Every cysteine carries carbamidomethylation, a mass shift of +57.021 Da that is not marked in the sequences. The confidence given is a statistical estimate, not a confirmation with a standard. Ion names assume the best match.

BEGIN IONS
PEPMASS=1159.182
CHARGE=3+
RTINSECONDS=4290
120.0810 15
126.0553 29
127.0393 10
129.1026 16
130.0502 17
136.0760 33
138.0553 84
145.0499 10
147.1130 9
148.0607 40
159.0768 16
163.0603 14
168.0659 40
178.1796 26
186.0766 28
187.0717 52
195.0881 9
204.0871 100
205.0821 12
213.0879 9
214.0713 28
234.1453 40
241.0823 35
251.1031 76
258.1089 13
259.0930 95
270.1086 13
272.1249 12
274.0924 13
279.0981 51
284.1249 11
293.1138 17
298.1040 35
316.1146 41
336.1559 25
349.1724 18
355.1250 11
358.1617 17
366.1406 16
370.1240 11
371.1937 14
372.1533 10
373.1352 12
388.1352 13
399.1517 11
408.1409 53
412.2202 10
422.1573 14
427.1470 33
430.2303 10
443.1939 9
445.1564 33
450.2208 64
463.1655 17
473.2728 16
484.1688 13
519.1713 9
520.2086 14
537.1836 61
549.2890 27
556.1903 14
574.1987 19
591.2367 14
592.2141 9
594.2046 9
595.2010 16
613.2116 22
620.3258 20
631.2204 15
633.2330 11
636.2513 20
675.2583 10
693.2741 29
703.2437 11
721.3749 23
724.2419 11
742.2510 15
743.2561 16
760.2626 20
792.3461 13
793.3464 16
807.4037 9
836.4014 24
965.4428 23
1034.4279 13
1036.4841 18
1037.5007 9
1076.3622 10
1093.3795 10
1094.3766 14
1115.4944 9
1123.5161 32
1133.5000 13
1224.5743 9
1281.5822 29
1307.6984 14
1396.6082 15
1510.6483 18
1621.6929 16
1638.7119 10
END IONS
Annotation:
- immonium F, 120.08
- y1-H2O, 129.10
- y1, 147.11
- y2, 234.15
- internal GEA, 258.11
- internal EAD-H2O, 298.10
- internal EAD, 316.11
- y3, 349.17
- internal ADAI, 371.19
- internal GEAD, 373.14
- b4-H2O, 412.22
- b4, 430.23
- y4, 450.22
- y5, 549.29
- y6, 620.33
- y7, 721.37
- y8, 836.40
- y9, 965.44
- b10, 1034.43
- y10, 1036.48
- b11-H2O, 1115.49
- y11, 1123.52
- b11, 1133.50
- y13, 1281.58
- y14, 1396.61
- y15, 1510.65
- y16-NH3, 1621.69
- y16, 1638.71
Rank 1: LSQTASEDSDVFGEADAIQNN(deam)GTSAEDTAVTDSK with an M+1 precursor
Conf.: 90%
Also possible: -
Elemental formula: C140H220N38O65
Theoretical neutral mass: 3473.5078 Da
Intensity explained: 26%
Bond coverage: 18 of 33
Protein match: Myelin basic protein (Mbp, P04370)
Residues: 35-68
Taxon: Mus musculus
Precursor neutral mass: 3474.524 Da (M+1 peak)

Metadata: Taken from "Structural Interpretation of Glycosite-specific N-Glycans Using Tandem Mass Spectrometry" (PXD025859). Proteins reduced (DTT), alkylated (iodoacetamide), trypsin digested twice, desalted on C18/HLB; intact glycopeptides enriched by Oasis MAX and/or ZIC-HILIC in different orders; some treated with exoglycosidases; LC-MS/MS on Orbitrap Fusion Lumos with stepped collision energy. Digestion: trypsin. Spectra were acquired by HCD fragmentation; the instrument was Orbitrap Fusion Lumos.